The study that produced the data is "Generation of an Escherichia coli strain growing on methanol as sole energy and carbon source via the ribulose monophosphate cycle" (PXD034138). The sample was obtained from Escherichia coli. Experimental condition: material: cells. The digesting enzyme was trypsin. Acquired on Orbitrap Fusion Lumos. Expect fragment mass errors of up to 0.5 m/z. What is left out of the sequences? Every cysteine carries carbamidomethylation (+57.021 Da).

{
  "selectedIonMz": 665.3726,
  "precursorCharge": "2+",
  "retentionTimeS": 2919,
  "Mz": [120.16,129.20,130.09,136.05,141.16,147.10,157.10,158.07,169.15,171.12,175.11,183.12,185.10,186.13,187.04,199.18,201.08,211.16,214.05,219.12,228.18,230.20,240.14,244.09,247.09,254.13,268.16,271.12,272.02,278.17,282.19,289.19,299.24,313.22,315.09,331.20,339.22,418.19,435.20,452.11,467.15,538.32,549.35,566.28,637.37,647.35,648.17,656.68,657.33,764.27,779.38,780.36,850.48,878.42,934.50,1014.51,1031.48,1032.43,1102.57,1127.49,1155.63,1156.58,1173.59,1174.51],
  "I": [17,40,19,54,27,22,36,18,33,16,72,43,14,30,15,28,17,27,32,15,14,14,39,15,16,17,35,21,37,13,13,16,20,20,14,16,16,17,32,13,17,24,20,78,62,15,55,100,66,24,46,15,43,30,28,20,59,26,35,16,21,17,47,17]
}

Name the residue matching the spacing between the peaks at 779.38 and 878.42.
Difference 99.04, in line with valine (V) (residue mass 99.07).

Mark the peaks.
656.68,precursor-H2O++
566.28,b6+
175.11,y1+
657.33,precursor-NH3++
1031.48,y9+
136.05,immonium Y
1173.59,y11+
779.38,b8+
129.20,a1+
157.10,y1-H2O+
1102.57,y10+
435.20,y3-NH3+
878.42,b9+
934.50,y8+
211.16,b2-NH3+
1032.43,y9+ isotope
538.32,a6+
764.27,y6+
1155.63,b11+
271.12,a3+ or y2-H2O+
1014.51,y9-NH3+
299.24,b3+
549.35,b6-NH3+
1174.51,y11+ isotope
467.15,b5+
289.19,y2+
647.35,b7-H2O+ or y5-H2O+
780.36,b8+ isotope
228.18,b2+
282.19,b3-NH3+
452.11,y3+

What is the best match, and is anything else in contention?
RAAPAVVNVYNR 0.99

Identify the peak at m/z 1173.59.
That's y11+ at m/z 1173.59, in other words the last 11 residues (AAPAVVNVYNR), charge 1+.

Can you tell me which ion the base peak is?
The identity of the m/z 656.68 peak is precursor-H2O++: the whole peptide after loss of water.